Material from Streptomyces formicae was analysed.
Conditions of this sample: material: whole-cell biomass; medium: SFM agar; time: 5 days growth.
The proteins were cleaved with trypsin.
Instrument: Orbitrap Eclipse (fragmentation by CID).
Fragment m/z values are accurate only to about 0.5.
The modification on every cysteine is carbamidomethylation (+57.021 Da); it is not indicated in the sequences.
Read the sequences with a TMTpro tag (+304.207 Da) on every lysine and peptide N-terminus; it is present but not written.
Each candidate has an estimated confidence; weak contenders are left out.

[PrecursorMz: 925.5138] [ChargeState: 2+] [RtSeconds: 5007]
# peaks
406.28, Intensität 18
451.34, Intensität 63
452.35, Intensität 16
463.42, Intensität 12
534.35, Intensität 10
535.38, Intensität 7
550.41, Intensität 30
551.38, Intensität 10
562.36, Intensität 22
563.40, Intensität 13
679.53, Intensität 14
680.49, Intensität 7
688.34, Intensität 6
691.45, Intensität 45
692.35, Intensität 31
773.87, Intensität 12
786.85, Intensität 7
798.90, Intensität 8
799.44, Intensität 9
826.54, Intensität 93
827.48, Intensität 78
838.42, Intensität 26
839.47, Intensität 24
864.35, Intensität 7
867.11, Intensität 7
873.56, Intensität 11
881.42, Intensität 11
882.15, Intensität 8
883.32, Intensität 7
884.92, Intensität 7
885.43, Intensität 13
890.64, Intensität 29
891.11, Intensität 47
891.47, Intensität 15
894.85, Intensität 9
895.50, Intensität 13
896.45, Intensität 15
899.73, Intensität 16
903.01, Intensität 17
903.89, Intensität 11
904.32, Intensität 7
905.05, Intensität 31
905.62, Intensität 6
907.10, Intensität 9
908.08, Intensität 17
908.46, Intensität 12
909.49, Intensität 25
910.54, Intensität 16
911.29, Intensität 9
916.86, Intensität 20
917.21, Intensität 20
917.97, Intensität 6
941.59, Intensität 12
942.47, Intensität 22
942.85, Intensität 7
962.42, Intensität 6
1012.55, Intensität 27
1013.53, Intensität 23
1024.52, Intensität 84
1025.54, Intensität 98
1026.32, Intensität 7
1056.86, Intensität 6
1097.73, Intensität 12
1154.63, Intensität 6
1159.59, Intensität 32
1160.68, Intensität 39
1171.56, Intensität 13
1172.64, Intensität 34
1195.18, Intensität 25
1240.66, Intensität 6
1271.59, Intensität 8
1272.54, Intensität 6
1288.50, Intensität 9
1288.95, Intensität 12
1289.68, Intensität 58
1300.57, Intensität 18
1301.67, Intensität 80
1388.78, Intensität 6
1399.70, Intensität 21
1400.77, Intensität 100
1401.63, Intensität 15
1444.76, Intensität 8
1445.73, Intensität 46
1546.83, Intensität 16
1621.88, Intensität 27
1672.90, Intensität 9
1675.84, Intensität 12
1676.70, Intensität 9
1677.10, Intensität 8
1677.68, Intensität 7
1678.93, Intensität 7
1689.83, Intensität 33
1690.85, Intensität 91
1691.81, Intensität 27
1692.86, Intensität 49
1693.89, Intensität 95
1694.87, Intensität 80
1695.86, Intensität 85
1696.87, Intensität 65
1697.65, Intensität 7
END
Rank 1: TGVEFADFEVK, 0.99
PTMs: only the fixed ones | Formula: C73[13C]14H134N14[15N]4O25 | Explained intensity: 27% | Backbone bonds with an ion: 10 of 10 | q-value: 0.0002 | Protein's organism: Streptomyces formicae | Stretches of unproven order: none
Assignments:
451.34	y_1
550.41	y_2
679.53	y_3
826.54	y_4
941.59	y_5
1012.55	y_6
1159.59	y_7
1444.76	y_10
406.28	b_1
463.42	b_2
562.36	b_3
691.45	b_4
838.42	b_5
909.49	b_6
1024.52	b_7
1171.56	b_8
1300.57	b_9
1399.70	b_10
1271.59	y_8-17
1154.63	b_8-17
534.35	a_3
916.86	prec-18^2
452.35	y_1 isotope
551.38	y_2 isotope
680.49	y_3 isotope
910.54	b_6 isotope
1272.54	y_8-17 isotope